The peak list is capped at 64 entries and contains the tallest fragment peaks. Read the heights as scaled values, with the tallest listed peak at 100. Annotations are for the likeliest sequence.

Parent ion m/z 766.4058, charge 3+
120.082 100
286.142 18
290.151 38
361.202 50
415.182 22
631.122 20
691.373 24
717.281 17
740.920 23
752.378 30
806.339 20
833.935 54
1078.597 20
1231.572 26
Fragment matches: {"120.082": "Imm-F", "286.142": "int ADV", "290.151": "b3", "361.202": "y2", "415.182": "int DIAD", "833.935": "y14²⁺"}
Peptide: AAFLDIADVIDTYIAKTDWR, low

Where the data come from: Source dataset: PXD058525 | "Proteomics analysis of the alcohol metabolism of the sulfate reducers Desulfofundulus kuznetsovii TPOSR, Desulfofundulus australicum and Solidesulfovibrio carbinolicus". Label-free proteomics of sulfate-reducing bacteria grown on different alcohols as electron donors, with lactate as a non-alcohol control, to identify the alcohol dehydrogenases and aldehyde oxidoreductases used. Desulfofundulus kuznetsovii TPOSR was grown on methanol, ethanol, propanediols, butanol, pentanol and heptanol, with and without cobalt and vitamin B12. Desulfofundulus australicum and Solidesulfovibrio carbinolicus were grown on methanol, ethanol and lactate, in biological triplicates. Protease: trypsin. The spectra come from Orbitrap Exploris 480, and fragmentation was by HCD.